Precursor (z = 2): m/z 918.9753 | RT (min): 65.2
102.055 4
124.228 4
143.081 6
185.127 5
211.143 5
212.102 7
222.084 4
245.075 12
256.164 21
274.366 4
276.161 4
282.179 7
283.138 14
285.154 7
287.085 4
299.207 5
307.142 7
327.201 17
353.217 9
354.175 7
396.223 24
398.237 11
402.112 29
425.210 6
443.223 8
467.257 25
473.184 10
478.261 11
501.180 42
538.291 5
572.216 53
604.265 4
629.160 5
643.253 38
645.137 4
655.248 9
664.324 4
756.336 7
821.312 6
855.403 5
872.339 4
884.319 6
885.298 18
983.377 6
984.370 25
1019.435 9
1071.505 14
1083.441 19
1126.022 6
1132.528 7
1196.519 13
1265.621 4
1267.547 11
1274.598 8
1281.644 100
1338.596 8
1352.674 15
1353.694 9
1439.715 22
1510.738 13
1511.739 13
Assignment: AALAASAPIYMLADTTTR - 0.90
Calculated mass: 1835.9451 Da; Error: -4.9 ppm; Matched intensity: 37%; Bond coverage: 10 of 17; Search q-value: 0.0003; Protein: Dipeptidyl peptidase 2-like (LOC116302681, A0A6P8ILP8); Position in protein: 172-189; Residues the ladder does not order: P8-I9, Y10-L12, A13-D14, T17-R18
Fragment assignments: 1281.644: y11, 467.257: b6-H2O, 1439.715: y13, 256.164: b3, 327.201: b4, 1352.674: y12, 1071.505: y9, 1511.739: y14+i, 1510.738: y14, 478.261: y4, 398.237: b5, 282.179: int. API, 143.081: b2, 299.207: a4, 538.291: b7-H2O, 664.324: y6, 276.161: y2

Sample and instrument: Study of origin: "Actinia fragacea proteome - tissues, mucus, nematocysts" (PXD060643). The origin of the sample is Actinia fragacea. Sample conditions: extract: SDT buffer protein extract, trypsin digest. Proteins were proteolysed with trypsin. Spectra from Q Exactive HF.